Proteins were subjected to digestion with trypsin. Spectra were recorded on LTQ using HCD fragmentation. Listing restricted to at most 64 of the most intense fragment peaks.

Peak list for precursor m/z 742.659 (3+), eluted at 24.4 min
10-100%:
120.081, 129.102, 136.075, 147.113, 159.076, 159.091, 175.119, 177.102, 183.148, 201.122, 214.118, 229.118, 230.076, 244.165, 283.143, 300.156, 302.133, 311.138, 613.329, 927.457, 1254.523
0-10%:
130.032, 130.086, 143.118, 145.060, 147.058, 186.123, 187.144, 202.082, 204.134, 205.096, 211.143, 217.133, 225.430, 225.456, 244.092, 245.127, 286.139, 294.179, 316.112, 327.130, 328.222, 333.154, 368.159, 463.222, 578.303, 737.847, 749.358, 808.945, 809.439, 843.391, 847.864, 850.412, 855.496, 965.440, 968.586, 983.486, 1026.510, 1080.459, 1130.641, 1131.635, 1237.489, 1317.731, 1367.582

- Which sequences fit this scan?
  1. FYGFQDTIC(+71.04)DDTGNHFFK	0.90

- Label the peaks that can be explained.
  Imm-F = 120.081, y1-H2O = 129.102, y1-NH3 = 130.086, Imm-Y = 136.075, y1 = 147.113, TG internal = 159.076, GF-CO internal = 177.102, GF internal = 205.096, QD internal = 244.092, a2 = 283.143, y2 = 294.179, b2 = 311.138, GFQ internal = 333.154, b3 = 368.159, y4 = 578.303, y6 = 749.358, y14-NH3²⁺ = 847.864, y7 = 850.412, y8 = 965.440, y9 = 1080.459, y10-NH3 = 1237.489, y10 = 1254.523, y11 = 1367.582